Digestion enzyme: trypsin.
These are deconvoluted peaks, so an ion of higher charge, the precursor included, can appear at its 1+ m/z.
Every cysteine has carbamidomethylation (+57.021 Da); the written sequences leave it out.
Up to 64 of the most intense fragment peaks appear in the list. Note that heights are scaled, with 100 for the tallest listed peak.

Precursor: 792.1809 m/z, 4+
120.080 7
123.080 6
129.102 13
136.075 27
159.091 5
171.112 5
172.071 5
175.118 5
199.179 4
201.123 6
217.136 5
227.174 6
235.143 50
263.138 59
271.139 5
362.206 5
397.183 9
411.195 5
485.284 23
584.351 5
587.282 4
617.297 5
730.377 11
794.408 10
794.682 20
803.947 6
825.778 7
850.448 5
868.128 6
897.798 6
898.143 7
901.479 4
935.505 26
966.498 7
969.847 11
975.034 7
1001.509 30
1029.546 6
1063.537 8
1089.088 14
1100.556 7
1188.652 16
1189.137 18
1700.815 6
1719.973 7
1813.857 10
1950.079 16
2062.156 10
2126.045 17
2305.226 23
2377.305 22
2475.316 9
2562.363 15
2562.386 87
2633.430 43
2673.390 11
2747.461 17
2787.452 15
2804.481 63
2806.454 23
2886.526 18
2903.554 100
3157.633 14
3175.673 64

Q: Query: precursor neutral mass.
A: 3164.694 Da, which is the difference m/z − 1.00728 multiplied by 4.

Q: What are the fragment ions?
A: 2903.554: y28, 2562.386: y24, 2804.481: y27, 263.138: b2, 235.143: a2, 2633.430: y25, 136.075: immonium Y, 935.505: y27^3, 2305.226: y21, 2886.526: y28-NH3, 2747.461: y26, 1188.652: y22^2, 2787.452: y27-NH3, 1089.088: y20^2, 730.377: y7, 2062.156: y19, 2475.316: y23, 975.034: y18^2, 1719.973: y16, 966.498: y9, 825.778: y23^3, 803.947: y15^2, 271.139: VGN internal, 617.297: y6, 175.118: y1, 172.071: GN internal, 171.112: VA internal, 362.206: b3, 587.282: b6-NH3

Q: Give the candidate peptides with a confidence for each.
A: VYVGNASVAQDITQLQKLGITHVLNAAEGR (99%)